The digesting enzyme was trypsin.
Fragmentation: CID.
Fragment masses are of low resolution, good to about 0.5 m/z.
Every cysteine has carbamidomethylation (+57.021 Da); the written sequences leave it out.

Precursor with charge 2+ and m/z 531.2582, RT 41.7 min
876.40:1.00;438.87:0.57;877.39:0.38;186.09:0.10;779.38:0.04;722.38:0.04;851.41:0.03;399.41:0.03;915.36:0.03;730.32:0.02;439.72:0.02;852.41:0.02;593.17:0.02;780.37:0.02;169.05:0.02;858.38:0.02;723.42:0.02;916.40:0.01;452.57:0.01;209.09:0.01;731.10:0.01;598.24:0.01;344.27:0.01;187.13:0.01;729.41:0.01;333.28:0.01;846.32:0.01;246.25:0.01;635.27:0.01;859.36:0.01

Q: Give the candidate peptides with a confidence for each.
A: GKPGEEMWK
Probability correct: 0.99

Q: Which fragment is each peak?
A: 876.40: y7 | 438.87: y7^2+ | 877.39: y7 M+1 | 186.09: b2 | 779.38: y6 | 722.38: y5 | 915.36: b8 | 593.17: y4 | 780.37: y6 M+1 | 723.42: y5 M+1 | 916.40: b8 M+1 | 598.24: b6

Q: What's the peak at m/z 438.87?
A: The peak at m/z 438.87 is assigned to y7^2+, which represents the last 7 residues (PGEEMWK), charge 2+.